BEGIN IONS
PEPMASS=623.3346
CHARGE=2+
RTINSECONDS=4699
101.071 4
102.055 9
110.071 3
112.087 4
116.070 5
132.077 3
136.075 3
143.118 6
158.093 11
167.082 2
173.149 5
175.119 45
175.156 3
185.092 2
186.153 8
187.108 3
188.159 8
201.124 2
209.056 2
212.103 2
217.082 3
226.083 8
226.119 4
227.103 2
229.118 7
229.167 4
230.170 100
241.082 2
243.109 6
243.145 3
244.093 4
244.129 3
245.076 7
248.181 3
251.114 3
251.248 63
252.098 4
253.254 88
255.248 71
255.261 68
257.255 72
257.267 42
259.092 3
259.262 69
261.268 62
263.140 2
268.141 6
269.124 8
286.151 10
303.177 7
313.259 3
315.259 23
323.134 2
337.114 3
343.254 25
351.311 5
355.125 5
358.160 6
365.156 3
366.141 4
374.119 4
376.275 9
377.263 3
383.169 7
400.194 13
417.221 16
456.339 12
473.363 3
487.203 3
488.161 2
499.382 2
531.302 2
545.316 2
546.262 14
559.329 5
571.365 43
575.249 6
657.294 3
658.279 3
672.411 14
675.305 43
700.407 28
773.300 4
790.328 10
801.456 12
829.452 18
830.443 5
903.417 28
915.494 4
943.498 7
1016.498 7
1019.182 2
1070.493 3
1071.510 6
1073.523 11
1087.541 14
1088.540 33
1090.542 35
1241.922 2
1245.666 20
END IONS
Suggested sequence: (tmt)-ILDEENQR (confidence 99%)
Chemical formula: C49[13C]4H89N14[15N]O19
Theoretical neutral mass: 1244.6564 Da
Error: -1.4 ppm
Neutral mass: 1244.655 Da
Peak annotations:
- 175.119: y1
- 303.177: y2
- 417.221: y3
- 546.262: y4
- 675.305: y5
- 790.328: y6
- 903.417: y7
- 343.254: b1
- 456.339: b2
- 571.365: b3
- 700.407: b4
- 829.452: b5
- 943.498: b6
- 158.093: y1-NH3
- 286.151: y2-NH3
- 400.194: y3-NH3
- 657.294: y5-H2O
- 658.279: y5-NH3
- 773.300: y6-NH3
- 315.259: a1
- 672.411: a4
- 801.456: a5
- 915.494: a6
- 1245.666: p
- 358.160: int LDE
- 374.119: int DEE
- 487.203: int LDEE
- 488.161: int DEEN
- 101.071: Imm-Q
- 102.055: Imm-E
- 112.087: Imm-R-NH3
- 230.170: intact tag

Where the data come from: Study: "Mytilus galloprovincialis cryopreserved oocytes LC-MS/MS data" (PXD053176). Source organism: Mytilus galloprovincialis. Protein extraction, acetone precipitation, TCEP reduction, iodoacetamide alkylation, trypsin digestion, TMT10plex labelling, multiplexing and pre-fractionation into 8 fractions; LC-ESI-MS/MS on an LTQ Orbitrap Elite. Sample details: material: oocytes; multiplexed conditions: seawater control, DMSO 1.5 M, ethylene glycol 1.5 M, each cryoprotectant with flash freezing or monitored slow freezing; fraction: 1. The protease used was trypsin. MS instrument: LTQ Orbitrap Elite.